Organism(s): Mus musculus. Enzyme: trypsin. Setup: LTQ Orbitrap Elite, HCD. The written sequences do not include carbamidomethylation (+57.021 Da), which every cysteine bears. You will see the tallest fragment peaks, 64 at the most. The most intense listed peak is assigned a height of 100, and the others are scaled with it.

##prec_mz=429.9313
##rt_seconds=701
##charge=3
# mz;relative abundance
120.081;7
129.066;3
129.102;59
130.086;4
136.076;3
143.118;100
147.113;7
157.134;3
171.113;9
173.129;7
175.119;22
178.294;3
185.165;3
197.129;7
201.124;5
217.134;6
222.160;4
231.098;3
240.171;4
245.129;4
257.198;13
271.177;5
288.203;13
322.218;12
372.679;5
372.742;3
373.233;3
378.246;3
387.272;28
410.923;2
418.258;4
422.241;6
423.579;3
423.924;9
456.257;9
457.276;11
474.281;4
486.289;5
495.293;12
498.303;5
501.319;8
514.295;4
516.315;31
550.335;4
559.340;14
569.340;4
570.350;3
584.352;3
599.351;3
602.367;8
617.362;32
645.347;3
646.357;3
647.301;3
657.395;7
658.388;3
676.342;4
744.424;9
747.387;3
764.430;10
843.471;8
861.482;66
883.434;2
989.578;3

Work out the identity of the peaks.
143.118 is a2, 861.482 is y7, 617.362 is y5, 516.315 is y4, 387.272 is y3, 175.119 is y1, 559.340 is y9^2, 288.203 is y2, 257.198 is int(KK), 495.293 is y8^2, 764.430 is y6, 423.924 is prec-H2O^3, 171.113 is b2, 501.319 is int(KKPF), 843.471 is y7-H2O, 120.081 is F immonium, 217.134 is int(PF-CO), 422.241 is y7-H2O^2, 271.177 is y2-NH3, 486.289 is y8-H2O^2, 498.303 is y4-H2O, 550.335 is y9-H2O^2, 245.129 is int(PF), 599.351 is y5-H2O, 989.578 is y8, 231.098 is int(TE), 410.923 is y10^3

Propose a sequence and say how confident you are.
  GIKKPFTEVIR (prob. 0.99)